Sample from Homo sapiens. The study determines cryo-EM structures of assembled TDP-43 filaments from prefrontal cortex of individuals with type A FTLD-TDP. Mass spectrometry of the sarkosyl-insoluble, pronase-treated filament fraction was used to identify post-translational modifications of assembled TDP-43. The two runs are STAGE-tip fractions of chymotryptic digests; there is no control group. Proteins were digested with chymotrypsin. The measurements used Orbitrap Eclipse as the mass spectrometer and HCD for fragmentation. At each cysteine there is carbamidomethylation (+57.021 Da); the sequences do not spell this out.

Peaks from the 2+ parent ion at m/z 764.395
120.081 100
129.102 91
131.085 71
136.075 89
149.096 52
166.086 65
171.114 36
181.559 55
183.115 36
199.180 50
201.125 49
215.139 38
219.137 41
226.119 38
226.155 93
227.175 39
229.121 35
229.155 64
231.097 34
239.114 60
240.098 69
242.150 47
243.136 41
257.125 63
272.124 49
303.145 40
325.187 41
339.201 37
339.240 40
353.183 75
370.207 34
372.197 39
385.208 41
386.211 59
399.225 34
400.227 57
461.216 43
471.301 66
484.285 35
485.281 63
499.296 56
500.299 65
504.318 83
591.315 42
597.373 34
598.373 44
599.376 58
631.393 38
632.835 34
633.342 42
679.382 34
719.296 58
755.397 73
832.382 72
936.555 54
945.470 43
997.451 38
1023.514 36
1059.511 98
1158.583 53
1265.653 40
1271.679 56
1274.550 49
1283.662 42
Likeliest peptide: QQIVNLIEETGHF
Probability: 0.99
PTMs: none
Calculated monoisotopic mass: 1526.7729 Da
Share of listed intensity explained: 31%
Peaks accounted for: imm. F 120.081 | y1 166.086 | b2-H2O 239.114 | b2-NH3 240.098 | b2 257.125 | y2 303.145 | b3-NH3 353.183 | b3 370.207 | y4 461.216 | b6-NH3 679.382 | y6 719.296 | p-H2O²⁺ 755.397 | y7 832.382 | y8 945.470 | y9 1059.511 | y10 1158.583 | y11 1271.679